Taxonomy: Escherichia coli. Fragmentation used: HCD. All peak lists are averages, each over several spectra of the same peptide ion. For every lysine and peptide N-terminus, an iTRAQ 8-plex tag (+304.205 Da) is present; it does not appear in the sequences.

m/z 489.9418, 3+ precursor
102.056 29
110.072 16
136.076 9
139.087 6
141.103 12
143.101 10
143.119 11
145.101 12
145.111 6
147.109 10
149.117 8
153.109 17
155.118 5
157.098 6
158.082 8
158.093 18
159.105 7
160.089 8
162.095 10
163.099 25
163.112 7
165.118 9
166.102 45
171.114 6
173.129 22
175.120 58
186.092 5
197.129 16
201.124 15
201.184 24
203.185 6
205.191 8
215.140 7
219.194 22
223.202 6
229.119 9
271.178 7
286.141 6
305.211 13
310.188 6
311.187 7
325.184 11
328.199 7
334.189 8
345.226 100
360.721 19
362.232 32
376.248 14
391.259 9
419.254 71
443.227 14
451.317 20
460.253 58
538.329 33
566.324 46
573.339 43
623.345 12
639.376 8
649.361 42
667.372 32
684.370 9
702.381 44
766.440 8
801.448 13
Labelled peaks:
* 175.120 = y1
* 345.226 = y3
* 460.253 = y4
* 573.339 = y5
* 702.381 = y6
* 801.448 = y7
* 362.232 = b1
* 419.254 = b2
* 566.324 = b3
* 667.372 = b4
* 766.440 = b5
* 158.093 = y1-NH3
* 271.178 = y2-NH3
* 328.199 = y3-NH3
* 443.227 = y4-NH3
* 684.370 = y6-H2O
* 649.361 = b4-H2O
* 391.259 = a2
* 538.329 = a3
* 639.376 = a4
* 143.119 = internal GI-CO
* 171.114 = internal GI
* 173.129 = internal TV-CO
* 201.124 = internal TV
* 229.119 = internal VE
* 286.141 = internal LN(+0.98)G
* 102.056 = immonium E
* 305.211 = tag ion
Hits:
#1 GGFTVELN(+0.98)GIR	confident
Modifications: deamidation on N8 | Explained intensity: 64% | Order taken from the database: G9-I10